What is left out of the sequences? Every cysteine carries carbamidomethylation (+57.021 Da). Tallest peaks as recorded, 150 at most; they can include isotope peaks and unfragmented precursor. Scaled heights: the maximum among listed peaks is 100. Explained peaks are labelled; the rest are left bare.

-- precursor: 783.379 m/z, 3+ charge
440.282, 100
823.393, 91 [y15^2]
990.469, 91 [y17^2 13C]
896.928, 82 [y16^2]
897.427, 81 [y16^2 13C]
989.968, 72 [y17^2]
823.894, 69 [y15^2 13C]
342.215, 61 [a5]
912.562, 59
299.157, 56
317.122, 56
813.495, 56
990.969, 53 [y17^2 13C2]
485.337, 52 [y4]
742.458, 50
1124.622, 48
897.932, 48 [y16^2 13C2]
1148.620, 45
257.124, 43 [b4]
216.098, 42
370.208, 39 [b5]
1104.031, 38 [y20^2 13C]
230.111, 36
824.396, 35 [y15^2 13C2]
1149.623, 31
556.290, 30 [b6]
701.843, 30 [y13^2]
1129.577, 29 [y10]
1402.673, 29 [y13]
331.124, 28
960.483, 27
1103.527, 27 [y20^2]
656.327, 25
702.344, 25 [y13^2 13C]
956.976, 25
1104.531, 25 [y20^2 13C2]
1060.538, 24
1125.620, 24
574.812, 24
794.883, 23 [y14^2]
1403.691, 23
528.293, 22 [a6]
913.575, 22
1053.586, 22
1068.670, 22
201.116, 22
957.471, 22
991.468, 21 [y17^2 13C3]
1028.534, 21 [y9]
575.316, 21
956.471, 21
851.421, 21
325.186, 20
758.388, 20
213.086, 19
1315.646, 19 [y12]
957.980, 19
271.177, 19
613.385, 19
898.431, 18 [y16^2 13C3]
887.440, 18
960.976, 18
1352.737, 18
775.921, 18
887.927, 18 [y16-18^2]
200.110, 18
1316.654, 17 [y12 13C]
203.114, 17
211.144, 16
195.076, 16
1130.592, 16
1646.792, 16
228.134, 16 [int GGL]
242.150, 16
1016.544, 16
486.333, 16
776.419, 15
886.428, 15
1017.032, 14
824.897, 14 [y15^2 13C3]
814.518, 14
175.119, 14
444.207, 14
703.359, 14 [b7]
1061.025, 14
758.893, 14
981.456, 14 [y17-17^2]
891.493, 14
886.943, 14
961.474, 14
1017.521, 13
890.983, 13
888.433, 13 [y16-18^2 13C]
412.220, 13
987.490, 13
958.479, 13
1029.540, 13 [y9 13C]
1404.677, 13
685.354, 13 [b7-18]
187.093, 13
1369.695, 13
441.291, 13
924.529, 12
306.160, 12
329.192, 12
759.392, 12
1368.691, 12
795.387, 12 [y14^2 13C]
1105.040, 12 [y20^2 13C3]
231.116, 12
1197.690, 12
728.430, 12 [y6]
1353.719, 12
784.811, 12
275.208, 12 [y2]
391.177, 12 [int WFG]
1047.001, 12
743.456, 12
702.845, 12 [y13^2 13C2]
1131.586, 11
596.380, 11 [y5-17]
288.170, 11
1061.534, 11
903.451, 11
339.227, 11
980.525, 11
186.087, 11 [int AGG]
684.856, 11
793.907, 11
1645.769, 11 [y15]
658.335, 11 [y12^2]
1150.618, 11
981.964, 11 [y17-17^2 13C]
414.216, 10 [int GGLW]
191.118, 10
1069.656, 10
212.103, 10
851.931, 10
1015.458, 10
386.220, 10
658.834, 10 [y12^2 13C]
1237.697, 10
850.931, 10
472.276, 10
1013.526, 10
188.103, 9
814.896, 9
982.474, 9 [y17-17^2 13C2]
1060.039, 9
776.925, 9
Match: AAGGLWFGWSGETGNEDQPLKK - 99%
PTMs: none
Formula: C106H154N28O33
Calculated mass: 2347.1233 Da
Explained intensity: 43%
Cleavages seen: 13 of 21
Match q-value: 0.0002
Precursor neutral mass: 2347.115 Da
Stretches of unproven order: G11-E12, G14-E16, D17-Q18, P19-L20
Likely interfering peptide: TQSLFANAFGYPATHTIQAPGR, charge 3, m/z 783.40; its peaks: 175.119 y1, 230.111 b2, 329.192 y3, 980.525 y9, 1148.620 y11, 1368.691 y13

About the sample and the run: The biological source of the sample is Escherichia coli. Experimental condition: material: cells; extract: insoluble protein aggregates (detergent-washed pellet). Protease: trypsin. Instrument | Q Exactive HF.